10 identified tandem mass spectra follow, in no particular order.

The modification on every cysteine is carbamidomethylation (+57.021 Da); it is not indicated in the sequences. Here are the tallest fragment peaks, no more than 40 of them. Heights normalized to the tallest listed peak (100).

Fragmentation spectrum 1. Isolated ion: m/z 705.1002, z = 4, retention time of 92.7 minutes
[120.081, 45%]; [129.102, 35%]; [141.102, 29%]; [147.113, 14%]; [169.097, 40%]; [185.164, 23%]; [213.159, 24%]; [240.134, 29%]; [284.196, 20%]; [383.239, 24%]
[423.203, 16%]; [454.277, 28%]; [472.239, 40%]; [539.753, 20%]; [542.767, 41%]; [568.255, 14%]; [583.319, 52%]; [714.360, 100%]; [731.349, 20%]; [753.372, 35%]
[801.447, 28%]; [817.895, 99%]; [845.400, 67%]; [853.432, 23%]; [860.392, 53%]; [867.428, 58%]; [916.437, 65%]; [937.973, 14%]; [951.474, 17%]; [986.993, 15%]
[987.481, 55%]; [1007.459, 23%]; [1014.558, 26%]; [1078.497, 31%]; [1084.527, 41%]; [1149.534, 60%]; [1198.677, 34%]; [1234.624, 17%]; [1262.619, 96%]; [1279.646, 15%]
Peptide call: ATRAAMEEFAAIKDEVPAAMMEAHVK
Certainty: high
Close rivals: nothing close
Mods: none
Precursor error: +2.0 ppm
From protein: SWI/SNF complex subunit SMARCC2 (LOC113499562, A0A7E5W5W6)
Neutral mass: 2816.372 Da
Peak annotations:
120.081 → immonium F
129.102 → y1-H2O
141.102 → int. PA-CO
147.113 → y1
169.097 → int. PA
240.134 → int. PAA
383.239 → y3
423.203 → y7^2+
454.277 → y4
472.239 → int. KDEV
539.753 → b10^2+
542.767 → y10^2+
583.319 → y5
714.360 → y6
731.349 → b7
753.372 → b14^2+
817.895 → b15^2+
845.400 → y7
860.392 → b8
867.428 → b16^2+
916.437 → y8
951.474 → b18^2+
986.993 → b19^2+
987.481 → y9
1007.459 → b9
1078.497 → b10
1084.527 → y10
1149.534 → b11
1234.624 → a12
1262.619 → b12

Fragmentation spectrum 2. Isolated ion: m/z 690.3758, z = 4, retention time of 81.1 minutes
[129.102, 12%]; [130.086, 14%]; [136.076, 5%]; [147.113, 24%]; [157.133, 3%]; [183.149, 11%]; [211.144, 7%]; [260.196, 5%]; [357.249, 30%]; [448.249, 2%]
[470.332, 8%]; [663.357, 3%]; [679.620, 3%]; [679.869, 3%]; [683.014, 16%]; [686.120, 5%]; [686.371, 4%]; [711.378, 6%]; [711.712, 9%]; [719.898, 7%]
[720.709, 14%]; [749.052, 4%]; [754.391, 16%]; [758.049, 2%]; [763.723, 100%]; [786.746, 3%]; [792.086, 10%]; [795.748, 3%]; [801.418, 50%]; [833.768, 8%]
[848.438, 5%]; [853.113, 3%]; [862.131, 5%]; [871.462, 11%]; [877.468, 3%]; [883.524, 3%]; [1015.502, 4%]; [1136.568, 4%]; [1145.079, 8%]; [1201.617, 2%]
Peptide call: AIRFQSTPRRELPCYGNLELPLK
Certainty: fairly high
Close rivals: nothing close
Mods: only the fixed ones
Precursor error: -0.3 ppm
From protein: Uncharacterized protein LOC113496134 (LOC113496134, A0A7E5VRY9)
Neutral mass: 2757.474 Da
Peak annotations:
129.102 → y1-H2O
130.086 → y1-NH3
136.076 → immonium Y
147.113 → y1
157.133 → a2
183.149 → int. LP-CO
211.144 → int. LP
260.196 → y2
357.249 → y3
448.249 → b11^3+
470.332 → y4
663.357 → b11-NH3^2+
683.014 → b17^3+
686.120 → prec-NH3^4+
686.371 → prec-NH3^4+ 13C
719.898 → b12-NH3^2+
720.709 → b18^3+
763.723 → b19^3+
801.418 → b20^3+
833.768 → b21^3+
848.438 → b14-NH3^2+
871.462 → b22^3+
883.524 → y8
1015.502 → b17-NH3^2+
1136.568 → b19-NH3^2+
1145.079 → b19^2+
1201.617 → b20^2+

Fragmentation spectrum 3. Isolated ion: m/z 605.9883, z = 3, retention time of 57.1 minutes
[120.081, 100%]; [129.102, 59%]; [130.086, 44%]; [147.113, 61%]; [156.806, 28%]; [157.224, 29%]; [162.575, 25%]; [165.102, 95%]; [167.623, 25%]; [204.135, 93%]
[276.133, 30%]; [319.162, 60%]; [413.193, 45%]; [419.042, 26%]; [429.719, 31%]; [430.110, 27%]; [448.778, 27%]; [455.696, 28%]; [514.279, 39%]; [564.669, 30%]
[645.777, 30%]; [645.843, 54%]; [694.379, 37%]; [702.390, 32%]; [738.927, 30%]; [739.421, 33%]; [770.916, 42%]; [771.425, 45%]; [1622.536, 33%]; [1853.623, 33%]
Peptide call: FQHILRIM[Oxidation]NTNIDGK
Certainty: fairly high
Close rivals: nothing close
Mods: oxidation on M8
Precursor error: -1.7 ppm
From protein: Small ribosomal subunit protein uS13 (LOC113493481, A0A2H4WW82)
Neutral mass: 1814.943 Da
Peak annotations:
120.081 → immonium F
129.102 → y1-H2O
130.086 → y1-NH3
147.113 → y1
204.135 → y2
276.133 → b2
319.162 → y3
413.193 → b3
514.279 → y13^3+
645.843 → y11^2+
702.390 → y12^2+
770.916 → y13^2+

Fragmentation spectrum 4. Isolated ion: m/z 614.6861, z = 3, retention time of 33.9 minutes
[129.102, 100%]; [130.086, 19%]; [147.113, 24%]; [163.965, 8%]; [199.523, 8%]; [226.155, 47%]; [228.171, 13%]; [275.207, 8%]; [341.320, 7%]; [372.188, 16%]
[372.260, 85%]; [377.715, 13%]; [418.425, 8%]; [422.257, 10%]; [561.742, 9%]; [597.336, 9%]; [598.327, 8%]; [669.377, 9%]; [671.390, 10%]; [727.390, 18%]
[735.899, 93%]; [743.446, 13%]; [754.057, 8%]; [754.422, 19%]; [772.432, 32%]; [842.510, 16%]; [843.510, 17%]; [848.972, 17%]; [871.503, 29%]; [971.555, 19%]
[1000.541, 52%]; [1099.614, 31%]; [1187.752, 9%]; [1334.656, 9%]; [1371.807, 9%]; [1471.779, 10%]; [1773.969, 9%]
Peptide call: GTLRVGSTVEVKQDPKK
Certainty: high
Close rivals: nothing close
Mods: none
Precursor error: -0.3 ppm
From protein: AT-rich interactive domain-containing protein 4A isoform X2 (LOC113504862, A0A7E5WQX1)
Neutral mass: 1841.036 Da
Peak annotations:
129.102 → y1-H2O
130.086 → y1-NH3
147.113 → y1
226.155 → int. PK
228.171 → int. VK
275.207 → y2
372.188 → int. KQD
372.260 → y3
377.715 → b8-H2O^2+
597.336 → y5-H2O
598.327 → y5-NH3
669.377 → b13-H2O^2+
671.390 → b7
727.390 → b14-NH3^2+
735.899 → b14^2+
743.446 → y6
754.422 → b8-H2O
772.432 → b8
842.510 → y7
843.510 → a9
871.503 → b9
971.555 → y8
1000.541 → b10
1099.614 → b11

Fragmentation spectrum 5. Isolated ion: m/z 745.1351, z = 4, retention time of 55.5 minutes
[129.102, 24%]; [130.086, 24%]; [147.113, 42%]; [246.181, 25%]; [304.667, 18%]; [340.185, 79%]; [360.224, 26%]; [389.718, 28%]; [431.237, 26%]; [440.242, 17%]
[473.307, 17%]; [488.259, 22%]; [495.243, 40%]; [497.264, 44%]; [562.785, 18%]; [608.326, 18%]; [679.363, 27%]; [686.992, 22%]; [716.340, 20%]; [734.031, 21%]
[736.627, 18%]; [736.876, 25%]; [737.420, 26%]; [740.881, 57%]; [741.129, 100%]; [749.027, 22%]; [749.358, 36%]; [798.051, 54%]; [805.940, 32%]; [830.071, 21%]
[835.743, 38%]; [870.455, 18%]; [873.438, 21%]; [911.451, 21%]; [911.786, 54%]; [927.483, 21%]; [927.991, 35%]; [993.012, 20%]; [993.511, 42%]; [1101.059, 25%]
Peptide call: SNRHIAVTNMNEHSSRSHSVFLINVK
Certainty: high
Close rivals: nothing close
Mods: none
Precursor error: +0.4 ppm
From protein: Kinesin-like protein (LOC113504608, A0A7E5WR31)
Neutral mass: 2976.511 Da
Peak annotations:
129.102 → y1-H2O
130.086 → y1-NH3
147.113 → y1
246.181 → y2
304.667 → b5^2+
340.185 → b6^2+
360.224 → y3
389.718 → b7^2+
431.237 → b8-H2O^2+
440.242 → b8^2+
473.307 → y4
488.259 → b9-H2O^2+
495.243 → b4
497.264 → b9^2+
562.785 → b10^2+
608.326 → b5
679.363 → b6
686.992 → b18^3+
734.031 → y19^3+
740.881 → prec-NH3^4+
741.129 → prec-NH3^4+ 13C
749.027 → b20^3+
749.358 → b20^3+ 13C
798.051 → b21^3+
805.940 → y14^2+
835.743 → b22^3+
870.455 → y15^2+
873.438 → b23^3+
911.451 → b24^3+
911.786 → b24^3+ 13C
927.483 → y16^2+
927.991 → y16^2+ 13C
993.012 → y17^2+
993.511 → y17^2+ 13C

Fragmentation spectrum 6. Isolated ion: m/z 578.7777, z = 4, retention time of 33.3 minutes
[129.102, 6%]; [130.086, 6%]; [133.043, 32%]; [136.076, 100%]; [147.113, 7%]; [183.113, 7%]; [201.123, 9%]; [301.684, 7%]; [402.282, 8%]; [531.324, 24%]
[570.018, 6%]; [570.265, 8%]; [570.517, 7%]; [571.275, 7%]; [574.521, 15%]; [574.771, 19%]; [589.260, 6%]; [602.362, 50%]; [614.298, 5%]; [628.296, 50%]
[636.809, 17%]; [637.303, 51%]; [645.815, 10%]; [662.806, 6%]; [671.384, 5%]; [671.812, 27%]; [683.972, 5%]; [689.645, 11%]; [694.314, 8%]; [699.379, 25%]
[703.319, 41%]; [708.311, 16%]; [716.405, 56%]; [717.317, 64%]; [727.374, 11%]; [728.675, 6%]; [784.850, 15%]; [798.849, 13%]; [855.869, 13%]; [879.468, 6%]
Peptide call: EVERICRESNCYNAERVK
Certainty: fairly high
Close rivals: nothing close
Mods: only the fixed ones
Precursor error: +0.8 ppm
From protein: Clathrin heavy chain (LOC113493842, A0A7E5VH70)
Neutral mass: 2311.082 Da
Peak annotations:
129.102 → y1-H2O
130.086 → y1-NH3
133.043 → immonium C(cam)
136.076 → immonium Y
147.113 → y1
201.123 → a2
301.684 → y5^2+
402.282 → y3
531.324 → y4
571.275 → b9-H2O^2+
574.521 → prec-NH3^4+
574.771 → prec-NH3^4+ 13C
602.362 → y5
628.296 → b10-H2O^2+
637.303 → b10^2+
689.645 → b16^3+
699.379 → y6-NH3
708.311 → b11-H2O^2+
716.405 → y6
717.317 → b11^2+
798.849 → b12^2+
855.869 → b13^2+
879.468 → y7

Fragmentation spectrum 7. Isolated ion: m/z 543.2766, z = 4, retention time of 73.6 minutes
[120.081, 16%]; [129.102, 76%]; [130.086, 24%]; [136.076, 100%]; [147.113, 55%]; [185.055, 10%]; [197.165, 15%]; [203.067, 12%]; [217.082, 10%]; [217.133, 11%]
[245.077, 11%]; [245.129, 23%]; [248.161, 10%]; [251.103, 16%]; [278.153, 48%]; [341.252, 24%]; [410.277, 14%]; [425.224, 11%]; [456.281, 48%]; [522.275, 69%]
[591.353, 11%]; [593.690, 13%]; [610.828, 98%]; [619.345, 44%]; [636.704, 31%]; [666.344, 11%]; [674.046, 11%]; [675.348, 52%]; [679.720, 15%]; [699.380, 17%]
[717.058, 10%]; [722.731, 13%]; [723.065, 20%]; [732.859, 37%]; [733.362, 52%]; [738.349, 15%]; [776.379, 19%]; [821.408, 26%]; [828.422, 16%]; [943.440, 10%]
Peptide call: KVIDYSDEGGRVLSEPFMK
Certainty: high
Close rivals: nothing close
Mods: none
Precursor error: -0.1 ppm
From protein: ATP-dependent helicase brm (LOC113492515, A0A7E5VBY5)
Neutral mass: 2169.077 Da
Peak annotations:
120.081 → immonium F
129.102 → y1-H2O
130.086 → y1-NH3
136.076 → immonium Y
147.113 → y1
185.055 → int. SD-H2O
203.067 → int. SD
217.082 → int. SE
217.133 → int. PF-CO
245.077 → int. DE
245.129 → int. PF
251.103 → int. YS
278.153 → y2
341.252 → b3
425.224 → y3
456.281 → b4
522.275 → y4
591.353 → a5
610.828 → y11^2+
619.345 → b5
666.344 → y12-H2O^2+
675.348 → y12^2+
732.859 → y13^2+
733.362 → y13^2+ 13C
738.349 → y6
776.379 → y14^2+
821.408 → b7

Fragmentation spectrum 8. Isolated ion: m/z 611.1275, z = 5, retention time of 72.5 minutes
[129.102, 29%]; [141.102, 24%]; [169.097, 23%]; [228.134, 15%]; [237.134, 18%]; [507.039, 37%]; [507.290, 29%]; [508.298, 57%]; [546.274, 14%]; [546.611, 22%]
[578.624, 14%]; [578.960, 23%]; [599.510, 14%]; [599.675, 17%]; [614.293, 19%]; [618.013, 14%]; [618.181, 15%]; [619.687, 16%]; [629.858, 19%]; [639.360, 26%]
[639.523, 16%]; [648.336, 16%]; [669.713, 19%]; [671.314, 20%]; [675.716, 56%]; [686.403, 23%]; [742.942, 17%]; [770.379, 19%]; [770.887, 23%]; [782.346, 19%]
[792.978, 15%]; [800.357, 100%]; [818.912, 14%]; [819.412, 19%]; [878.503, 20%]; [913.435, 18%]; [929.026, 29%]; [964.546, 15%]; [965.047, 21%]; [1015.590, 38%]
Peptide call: VHTEFGEINPATGDVIIKDPVTGKRETK
Certainty: fairly high
Close rivals: nothing close
Mods: none
Precursor error: -0.8 ppm
From protein: Protein 4.1 homolog isoform X1 (LOC113494423, A0A7E5VJS5)
Neutral mass: 3050.601 Da
Peak annotations:
129.102 → y1-H2O
141.102 → int. PA-CO
169.097 → int. PA
228.134 → int. IN
237.134 → b2
508.298 → y9^2+
614.293 → b5
619.687 → y17^3+
629.858 → y11^2+
671.314 → b6
675.716 → y19^3+
686.403 → y12^2+
742.942 → y13^2+
782.346 → b7-H2O
800.357 → b7
878.503 → y16^2+
913.435 → b8
929.026 → y17^2+
964.546 → y18^2+
965.047 → y18^2+ 13C
1015.590 → y9

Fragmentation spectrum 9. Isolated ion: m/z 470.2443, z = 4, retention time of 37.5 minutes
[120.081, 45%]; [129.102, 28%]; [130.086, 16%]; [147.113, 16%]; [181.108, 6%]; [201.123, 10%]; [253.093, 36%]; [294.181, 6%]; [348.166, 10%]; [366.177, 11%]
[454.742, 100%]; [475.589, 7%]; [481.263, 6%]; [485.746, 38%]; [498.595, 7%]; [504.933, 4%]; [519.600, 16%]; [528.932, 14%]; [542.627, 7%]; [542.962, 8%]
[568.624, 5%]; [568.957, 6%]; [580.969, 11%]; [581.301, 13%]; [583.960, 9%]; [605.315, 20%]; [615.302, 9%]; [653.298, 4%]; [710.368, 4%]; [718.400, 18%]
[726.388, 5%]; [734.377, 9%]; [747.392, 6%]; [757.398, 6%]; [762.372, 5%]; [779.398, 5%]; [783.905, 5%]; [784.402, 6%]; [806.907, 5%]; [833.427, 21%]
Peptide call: HDIPVRHDVRAAGCFK
Certainty: high
Close rivals: nothing close
Mods: only the fixed ones
Precursor error: +0.1 ppm
From protein: Cleavage and polyadenylation specificity factor subunit 2 (LOC113492478, A0A7E5VBS3)
Neutral mass: 1876.948 Da
Peak annotations:
120.081 → immonium F
129.102 → y1-H2O
130.086 → y1-NH3
147.113 → y1
253.093 → b2
294.181 → y2
348.166 → b3-H2O
366.177 → b3
454.742 → y8^2+
475.589 → b13^3+
485.746 → b8^2+
504.933 → y13^3+
528.932 → b14^3+
542.627 → y14^3+
542.962 → y14^3+ 13C
580.969 → y15^3+
581.301 → y15^3+ 13C
605.315 → int. PVRHD
718.400 → b6

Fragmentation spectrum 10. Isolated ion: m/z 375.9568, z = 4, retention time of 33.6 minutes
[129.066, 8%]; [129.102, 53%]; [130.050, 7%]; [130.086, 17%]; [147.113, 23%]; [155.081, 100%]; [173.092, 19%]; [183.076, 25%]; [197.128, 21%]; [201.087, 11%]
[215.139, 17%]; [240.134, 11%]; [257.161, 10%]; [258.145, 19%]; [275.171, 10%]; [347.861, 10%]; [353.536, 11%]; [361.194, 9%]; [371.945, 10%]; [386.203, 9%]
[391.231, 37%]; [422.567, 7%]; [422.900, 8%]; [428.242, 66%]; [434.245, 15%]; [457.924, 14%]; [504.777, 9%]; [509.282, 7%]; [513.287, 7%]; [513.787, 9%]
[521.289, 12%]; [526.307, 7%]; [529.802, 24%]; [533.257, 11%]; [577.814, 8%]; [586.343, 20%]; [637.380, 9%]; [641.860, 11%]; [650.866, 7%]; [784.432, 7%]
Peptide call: EAEIQRKLEEQK
Certainty: high
Close rivals: nothing close
Mods: none
Precursor error: +2.5 ppm
From protein: Eukaryotic translation initiation factor 3 subunit A (LOC113502878, A0A7E5WI27)
Neutral mass: 1499.798 Da
Peak annotations:
129.102 → y1-H2O
130.086 → y1-NH3
147.113 → y1
173.092 → a2
183.076 → b2-H2O
201.087 → b2
257.161 → y2-H2O
258.145 → y2-NH3
275.171 → y2
353.536 → y8^3+
386.203 → y3-H2O
391.231 → y9^3+
428.242 → b7^2+
434.245 → y10^3+
457.924 → y11^3+
521.289 → y8-NH3^2+
529.802 → y8^2+
533.257 → y4
586.343 → y9^2+
641.860 → y10-H2O^2+
650.866 → y10^2+

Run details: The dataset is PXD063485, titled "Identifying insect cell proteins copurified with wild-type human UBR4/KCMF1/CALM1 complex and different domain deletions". This sample is of Trichoplusia ni origin. Sample conditions: strain: High Five cells; material: purified recombinant human UBR4/KCMF1/CALM1 complex with copurified insect proteins; extract: HisTrap affinity and size-exclusion purification. Protease for the digest: trypsin. These are HCD spectra acquired on Orbitrap Exploris 480.